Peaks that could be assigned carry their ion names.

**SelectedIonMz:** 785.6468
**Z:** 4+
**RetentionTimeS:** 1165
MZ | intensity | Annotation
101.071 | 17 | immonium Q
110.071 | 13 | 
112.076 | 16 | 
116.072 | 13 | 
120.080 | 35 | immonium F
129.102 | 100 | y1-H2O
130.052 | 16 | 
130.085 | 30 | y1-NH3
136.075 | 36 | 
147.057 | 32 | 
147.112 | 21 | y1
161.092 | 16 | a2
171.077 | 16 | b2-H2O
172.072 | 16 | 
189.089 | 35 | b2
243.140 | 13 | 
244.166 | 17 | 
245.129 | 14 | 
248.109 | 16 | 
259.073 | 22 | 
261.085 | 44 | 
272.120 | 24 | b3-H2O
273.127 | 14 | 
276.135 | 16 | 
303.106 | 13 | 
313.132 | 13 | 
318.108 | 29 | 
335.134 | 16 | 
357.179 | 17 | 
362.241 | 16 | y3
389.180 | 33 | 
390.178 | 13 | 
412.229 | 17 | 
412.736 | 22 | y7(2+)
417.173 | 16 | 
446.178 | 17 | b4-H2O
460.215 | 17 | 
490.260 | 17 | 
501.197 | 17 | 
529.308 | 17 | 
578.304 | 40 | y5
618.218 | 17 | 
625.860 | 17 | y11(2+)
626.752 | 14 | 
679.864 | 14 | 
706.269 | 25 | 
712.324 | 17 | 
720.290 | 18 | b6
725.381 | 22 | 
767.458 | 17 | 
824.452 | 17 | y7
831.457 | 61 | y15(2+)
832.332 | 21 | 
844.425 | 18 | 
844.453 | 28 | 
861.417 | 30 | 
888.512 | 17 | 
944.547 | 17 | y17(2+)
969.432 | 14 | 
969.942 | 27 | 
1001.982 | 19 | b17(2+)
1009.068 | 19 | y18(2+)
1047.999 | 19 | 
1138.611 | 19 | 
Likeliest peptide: STTC(pam)QQQM(ox)QELLPAKDIEALFVSESKK (35%)

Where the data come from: Enzymatic digestion was performed using trypsin. The technique used to fragment the peptides was HCD.